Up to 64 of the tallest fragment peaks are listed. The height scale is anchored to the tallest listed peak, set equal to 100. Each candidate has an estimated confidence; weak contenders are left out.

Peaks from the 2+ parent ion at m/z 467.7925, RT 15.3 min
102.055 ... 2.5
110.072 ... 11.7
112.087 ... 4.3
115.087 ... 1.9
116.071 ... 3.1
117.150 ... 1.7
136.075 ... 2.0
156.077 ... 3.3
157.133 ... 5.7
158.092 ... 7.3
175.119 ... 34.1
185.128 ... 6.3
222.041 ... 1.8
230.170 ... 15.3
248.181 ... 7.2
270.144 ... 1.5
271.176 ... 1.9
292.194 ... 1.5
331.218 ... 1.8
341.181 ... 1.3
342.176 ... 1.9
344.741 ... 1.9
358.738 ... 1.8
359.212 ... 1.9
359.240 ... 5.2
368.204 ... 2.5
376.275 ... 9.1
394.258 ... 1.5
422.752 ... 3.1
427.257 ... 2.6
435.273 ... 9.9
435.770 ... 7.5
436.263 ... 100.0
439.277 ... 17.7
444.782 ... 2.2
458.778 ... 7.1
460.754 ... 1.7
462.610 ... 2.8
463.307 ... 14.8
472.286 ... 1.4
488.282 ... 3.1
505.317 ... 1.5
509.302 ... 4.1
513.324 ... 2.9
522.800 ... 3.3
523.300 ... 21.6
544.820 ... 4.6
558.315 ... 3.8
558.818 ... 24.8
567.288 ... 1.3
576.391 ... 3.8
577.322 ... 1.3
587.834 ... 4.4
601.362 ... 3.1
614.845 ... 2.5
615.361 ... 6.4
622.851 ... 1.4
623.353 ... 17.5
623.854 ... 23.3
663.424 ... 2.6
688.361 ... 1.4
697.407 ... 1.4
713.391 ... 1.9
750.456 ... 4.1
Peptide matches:
#1 LASSLSK[TMT6plex] (moderate)
Observed mass: 933.570 Da
Matched peaks: [(230.170, "cleaved tag"), (463.307, "y2"), (376.275, "y1"), (185.128, "b2"), (157.133, "a2"), (750.456, "y5"), (576.391, "y3"), (663.424, "y4"), (341.181, "b4-H2O")]

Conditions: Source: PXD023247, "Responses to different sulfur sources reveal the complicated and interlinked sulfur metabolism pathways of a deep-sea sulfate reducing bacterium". Source species: Oceanidesulfovibrio marinus. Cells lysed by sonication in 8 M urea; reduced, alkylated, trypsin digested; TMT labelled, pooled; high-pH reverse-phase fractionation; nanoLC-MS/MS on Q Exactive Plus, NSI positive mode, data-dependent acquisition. The sample: run type: fraction series; strain: CS1; material: cells. The sample was digested using trypsin. Which instrument and fragmentation? Q Exactive Plus and HCD.